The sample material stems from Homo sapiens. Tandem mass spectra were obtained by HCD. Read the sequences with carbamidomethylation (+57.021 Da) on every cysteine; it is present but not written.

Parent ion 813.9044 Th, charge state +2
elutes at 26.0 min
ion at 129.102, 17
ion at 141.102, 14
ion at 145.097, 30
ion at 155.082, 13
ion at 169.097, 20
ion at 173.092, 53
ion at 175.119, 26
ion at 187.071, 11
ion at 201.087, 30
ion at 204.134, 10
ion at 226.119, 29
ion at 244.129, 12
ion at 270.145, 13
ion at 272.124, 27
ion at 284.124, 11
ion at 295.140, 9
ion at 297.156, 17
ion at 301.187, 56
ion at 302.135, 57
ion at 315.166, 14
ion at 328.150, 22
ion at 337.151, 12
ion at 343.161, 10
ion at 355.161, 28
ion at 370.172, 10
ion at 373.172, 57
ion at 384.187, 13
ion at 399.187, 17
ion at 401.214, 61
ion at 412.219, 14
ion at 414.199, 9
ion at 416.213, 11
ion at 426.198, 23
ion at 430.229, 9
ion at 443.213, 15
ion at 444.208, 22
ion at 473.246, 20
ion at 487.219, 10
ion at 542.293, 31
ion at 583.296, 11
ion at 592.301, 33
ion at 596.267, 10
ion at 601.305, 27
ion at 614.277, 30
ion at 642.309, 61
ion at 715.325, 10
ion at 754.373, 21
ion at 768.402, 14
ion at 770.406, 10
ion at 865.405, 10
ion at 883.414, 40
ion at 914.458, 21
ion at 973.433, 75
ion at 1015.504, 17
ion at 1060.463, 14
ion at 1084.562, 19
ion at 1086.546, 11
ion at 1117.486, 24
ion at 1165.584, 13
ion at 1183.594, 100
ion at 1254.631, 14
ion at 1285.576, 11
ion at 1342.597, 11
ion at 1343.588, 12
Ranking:
- TAEAAPATGSKPDEPGK | 99%
PTMs: none | Intensity explained: 59% | Bond coverage: 12 of 16 | Species: Homo sapiens
Peak assignments: 129.102 -> y1-H2O, 141.102 -> internal AP-CO, 145.097 -> a2, 155.082 -> b2-H2O, 169.097 -> internal AP, 173.092 -> b2, 201.087 -> internal AE, 204.134 -> y2, 270.145 -> internal PAT, 272.124 -> internal AEA, 284.124 -> b3-H2O, 301.187 -> y3, 302.135 -> b3, 343.161 -> internal AEAA, 355.161 -> b4-H2O, 373.172 -> b4, 412.219 -> y4-H2O, 414.199 -> internal PATGS, 416.213 -> a5, 426.198 -> b5-H2O, 430.229 -> y4, 444.208 -> b5, 542.293 -> internal PATGSK, 583.296 -> y12-H2O++, 592.301 -> y12++, 642.309 -> y6, 754.373 -> y16-H2O++, 770.406 -> y7, 914.458 -> y9, 1015.504 -> y10, 1086.546 -> y11, 1165.584 -> y12-H2O, 1183.594 -> y12, 1254.631 -> y13